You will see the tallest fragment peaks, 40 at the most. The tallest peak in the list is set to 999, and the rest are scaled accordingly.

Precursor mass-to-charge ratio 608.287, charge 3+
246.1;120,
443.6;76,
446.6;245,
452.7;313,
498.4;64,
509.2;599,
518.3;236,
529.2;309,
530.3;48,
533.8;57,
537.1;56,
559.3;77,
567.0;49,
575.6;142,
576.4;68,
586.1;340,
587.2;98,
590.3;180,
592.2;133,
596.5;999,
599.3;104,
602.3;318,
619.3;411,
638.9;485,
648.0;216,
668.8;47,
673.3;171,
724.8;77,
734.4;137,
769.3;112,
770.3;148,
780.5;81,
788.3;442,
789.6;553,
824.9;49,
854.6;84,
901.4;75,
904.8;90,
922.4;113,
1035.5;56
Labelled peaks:
m/z 246.1: y2
m/z 509.2: b7-H2O²⁺
m/z 518.3: b7²⁺
m/z 529.2: y5
m/z 530.3: y5 iso1
m/z 575.6: b8²⁺
m/z 586.1: y6
m/z 587.2: y6 iso1
m/z 602.3: parent-H2O³⁺
m/z 619.3: b9²⁺
m/z 638.9: b10-H2O²⁺
m/z 648.0: b10²⁺
m/z 673.3: y7
m/z 724.8: b12²⁺
m/z 734.4: b4
m/z 770.3: y8-H2O
m/z 780.5: b13-H2O²⁺
m/z 788.3: y8
m/z 789.6: b13²⁺
m/z 824.9: b14²⁺
m/z 901.4: y9
m/z 922.4: b6
m/z 1035.5: b7
Sequence: (+229.16)-C(+57.02)ESQSTLDSGPGEAR
Confidence: 99%
Modifications: a TMT 6/10/11-plex tag on the N-terminus and carbamidomethylation on C1
Molecular formula: C69[13C]4H120N21[15N]O30S
Theoretical neutral mass: 1821.8366 Da
Precursor neutral mass: 1821.839 Da

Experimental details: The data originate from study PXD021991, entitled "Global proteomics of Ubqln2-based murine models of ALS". The study's record names Homo sapiens and Mus musculus. Conditions of this sample: material: hippocampus; tmt channels: Ubqln2 knockout and wild type littermates mixed; method: TMT10-plex SPS-MS3, Orbitrap Fusion; fraction: 4. Peptides were generated by digestion with trypsin. For these spectra the fragmentation method was CID. Fragments were measured at unit resolution, so match them within 0.5 m/z.